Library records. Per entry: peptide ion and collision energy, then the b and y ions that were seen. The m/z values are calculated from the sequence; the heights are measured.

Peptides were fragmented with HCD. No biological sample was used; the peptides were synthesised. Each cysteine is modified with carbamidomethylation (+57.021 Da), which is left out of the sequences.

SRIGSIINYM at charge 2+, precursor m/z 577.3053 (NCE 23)
(150.058, 22) <y1>
(244.140, 4) <b2>
(307.685, 1) <b6^2>
(313.122, 51) <y2>
(357.224, 2) <b3>
(364.227, 5) <b7^2>
(414.246, 2) <b4>
(421.248, 28) <b8^2>
(427.165, 21) <y3>
(501.278, 3) <b5>
(502.780, 62) <b9^2>
(540.249, 8) <y4>
(614.362, 32) <b6>
(653.333, 1) <y5>
(727.446, 60) <b7>
(841.489, 100) <b8>
(910.470, 3) <y8>
(1004.552, 32) <b9>

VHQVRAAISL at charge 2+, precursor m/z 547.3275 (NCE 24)
(110.071, 3) <Imm-H>
(132.102, 5) <y1>
(219.134, 29) <y2>
(237.135, 72) <b2>
(332.218, 6) <y3>
(365.193, 15) <b3>
(381.722, 22) <b7^2>
(429.264, 1) <y8^2>
(438.264, 73) <b8^2>
(464.262, 5) <b4>
(474.292, 2) <y5>
(481.780, 56) <b9^2>
(497.793, 68) <y9^2>
(620.363, 4) <b5>
(630.393, 8) <y6>
(691.400, 2) <b6>
(729.462, 22) <y7>
(762.437, 14) <b7>
(857.520, 100) <y8>
(875.521, 36) <b8>
(962.553, 5) <b9>

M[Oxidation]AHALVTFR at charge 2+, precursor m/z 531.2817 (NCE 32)
(175.119, 11) <y1>
(219.080, 5) <b2>
(322.187, 5) <y2>
(356.139, 16) <b3>
(422.245, 100) <y7^2>
(423.235, 12) <y3>
(427.176, 8) <b4>
(457.764, 10) <y8^2>
(522.303, 25) <y4>
(540.260, 4) <b5>
(635.388, 51) <y5>
(639.328, 4) <b6>
(706.425, 81) <y6>
(740.376, 2) <b7>
(843.484, 30) <y7>
(914.521, 5) <y8>

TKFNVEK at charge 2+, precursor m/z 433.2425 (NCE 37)
(147.113, 100) <y1>
(230.150, 35) <b2>
(276.155, 38) <y2>
(375.224, 35) <y3>
(489.267, 46) <y4>
(636.335, 88) <y5>

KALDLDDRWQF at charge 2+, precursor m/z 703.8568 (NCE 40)
(166.086, 11) <y1>
(200.139, 20) <b2>
(294.145, 7) <y2>
(313.223, 15) <b3>
(428.250, 10) <b4>
(464.248, 4) <b8^2>
(480.224, 5) <y3>
(541.334, 3) <b5>
(604.291, 26) <y9^2>
(636.325, 59) <y4>
(751.352, 100) <y5>
(771.388, 5) <b7>
(866.379, 28) <y6>
(927.489, 3) <b8>
(979.463, 62) <y7>
(1094.490, 40) <y8>
(1207.574, 36) <y9>
(1278.611, 33) <y10>

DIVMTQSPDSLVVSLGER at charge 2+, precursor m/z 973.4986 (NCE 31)
(175.119, 19) <y1>
(229.118, 83) <b2>
(304.162, 2) <y2>
(328.187, 78) <b3>
(361.183, 15) <y3>
(459.227, 12) <b4>
(474.267, 7) <y4>
(560.275, 7) <b5>
(561.299, 43) <y5>
(586.320, 4) <y11^2>
(660.367, 25) <y6>
(759.436, 15) <y7>
(775.365, 6) <b7>
(872.520, 6) <y8>
(959.552, 22) <y9>
(1074.579, 5) <y10>
(1171.632, 100) <y11>
(1258.664, 68) <y12>
(1386.722, 26) <y13>
(1487.770, 28) <y14>
(1618.811, 13) <y15>

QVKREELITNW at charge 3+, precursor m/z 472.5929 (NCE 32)
(205.097, 100) <y1>
(228.134, 6) <b2>
(319.140, 5) <y2>
(442.253, 12) <b7^2>
(498.795, 7) <b8^2>
(606.341, 5) <b10^2>
(641.373, 6) <b5>
(770.416, 12) <b6>
(883.500, 18) <b7>
(996.584, 5) <b8>

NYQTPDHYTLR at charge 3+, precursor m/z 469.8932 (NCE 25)
(175.119, 4) <y1>
(278.114, 17) <b2>
(345.190, 9) <y5^2>
(389.251, 6) <y3>
(402.704, 2) <y6^2>
(406.172, 7) <b3>
(451.230, 75) <y7^2>
(501.754, 100) <y8^2>
(552.314, 13) <y4>
(565.783, 49) <y9^2>
(647.315, 32) <y10^2>
(689.373, 13) <y5>
(901.453, 40) <y7>
(1002.500, 3) <y8>

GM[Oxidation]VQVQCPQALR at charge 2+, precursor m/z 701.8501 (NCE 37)
(175.119, 30) <y1>
(205.064, 100) <b2>
(288.203, 9) <y2>
(304.133, 28) <b3>
(359.240, 10) <y3>
(432.191, 9) <b4>
(487.299, 3) <y4>
(531.260, 4) <b5>
(584.352, 61) <y5>
(744.382, 51) <y6>
(872.441, 90) <y7>
(971.509, 80) <y8>
(1099.568, 45) <y9>
(1198.636, 22) <y10>